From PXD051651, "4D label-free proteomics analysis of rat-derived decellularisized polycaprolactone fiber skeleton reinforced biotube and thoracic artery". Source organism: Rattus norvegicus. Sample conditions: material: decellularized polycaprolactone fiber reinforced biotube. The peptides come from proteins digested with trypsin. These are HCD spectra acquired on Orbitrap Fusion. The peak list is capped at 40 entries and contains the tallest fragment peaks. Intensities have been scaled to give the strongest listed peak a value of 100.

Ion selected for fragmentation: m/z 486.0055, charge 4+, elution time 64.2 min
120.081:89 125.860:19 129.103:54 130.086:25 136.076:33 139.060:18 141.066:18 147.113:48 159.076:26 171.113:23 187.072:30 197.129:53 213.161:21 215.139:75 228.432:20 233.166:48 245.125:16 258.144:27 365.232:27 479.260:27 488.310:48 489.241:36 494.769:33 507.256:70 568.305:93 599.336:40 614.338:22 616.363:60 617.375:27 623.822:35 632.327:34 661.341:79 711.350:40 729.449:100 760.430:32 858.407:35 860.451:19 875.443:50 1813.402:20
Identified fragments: imm. F at 120.081 | y1-H2O at 129.103 | y1-NH3 at 130.086 | imm. Y at 136.076 | int. AS-H2O at 141.066 | y1 at 147.113 | int. AS at 159.076 | int. IG at 171.113 | int. GE at 187.072 | b5-H2O++ at 245.125 | y2-H2O at 258.144 | a5 at 479.260 | b5-H2O at 489.241 | y8++ at 494.769 | b5 at 507.256 | y9++ at 568.305 | y10-H2O++ at 623.822 | y5 at 632.327 | y11++ at 661.341 | y7 at 875.443
Top hit: KYGASIGEFIDKLNEEK
Est. probability: 99%
Modifications: none; Theoretical neutral mass: 1939.9891 Da; Precursor error: +1.9 ppm; Share of listed intensity explained: 54%; Backbone bonds with an ion: 7 of 16; Protein match: ATP synthase peripheral stalk subunit b, mitochondrial (Atp5pb, P19511); Position in protein: 115-131; Neutral mass: 1939.993 Da